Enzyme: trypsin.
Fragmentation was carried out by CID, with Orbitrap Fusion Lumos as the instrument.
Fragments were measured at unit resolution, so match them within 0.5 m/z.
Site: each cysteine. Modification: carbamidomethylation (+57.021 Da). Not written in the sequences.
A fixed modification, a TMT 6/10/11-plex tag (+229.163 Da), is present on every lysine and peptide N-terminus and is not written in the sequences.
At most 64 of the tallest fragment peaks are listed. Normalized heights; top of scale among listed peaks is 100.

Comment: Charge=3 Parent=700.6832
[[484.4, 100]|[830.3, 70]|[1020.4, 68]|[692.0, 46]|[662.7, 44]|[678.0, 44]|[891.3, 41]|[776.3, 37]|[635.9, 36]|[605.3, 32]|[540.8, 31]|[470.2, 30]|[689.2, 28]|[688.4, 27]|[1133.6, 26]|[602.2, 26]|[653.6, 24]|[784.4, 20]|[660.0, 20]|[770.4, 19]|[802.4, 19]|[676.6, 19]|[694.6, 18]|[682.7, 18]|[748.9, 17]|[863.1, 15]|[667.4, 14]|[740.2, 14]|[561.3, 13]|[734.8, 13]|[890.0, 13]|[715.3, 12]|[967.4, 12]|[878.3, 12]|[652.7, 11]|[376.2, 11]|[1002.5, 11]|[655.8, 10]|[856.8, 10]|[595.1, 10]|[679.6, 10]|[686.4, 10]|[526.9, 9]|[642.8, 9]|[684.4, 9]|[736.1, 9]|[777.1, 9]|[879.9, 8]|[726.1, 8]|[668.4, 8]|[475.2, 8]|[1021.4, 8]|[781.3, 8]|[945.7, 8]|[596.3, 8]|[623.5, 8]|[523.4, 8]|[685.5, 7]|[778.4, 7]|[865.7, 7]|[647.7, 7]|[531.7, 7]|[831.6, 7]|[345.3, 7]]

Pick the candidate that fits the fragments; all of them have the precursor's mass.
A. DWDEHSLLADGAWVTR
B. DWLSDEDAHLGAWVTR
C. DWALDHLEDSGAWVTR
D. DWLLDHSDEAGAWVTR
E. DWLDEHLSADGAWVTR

DWALDHLEDSGAWVTR, labeled C. Ion matches (b and y): 9 for A, 11 for B, 21 for C, 9 for D and 8 for E.

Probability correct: 0.99
Identified fragments:
y4 561.3
y6 +GA 689.2
y7 +S 776.3
y8 +D 891.3
y9 +E 1020.4
y10 +L 1133.6
y11++ +H 635.9
y15++ 878.3
b3 +DWA 602.2
b4 +L 715.3
b5 +D 830.3
b6 +H 967.4
b6++ 484.4
b7++ +L 540.8
b8++ +E 605.3
b9++ +D 662.7
b11++ +SG 734.8
b12++ +A 770.4
y12-H2O++ 684.4
precursor-H2O+++ 694.6
y9 isotope 1021.4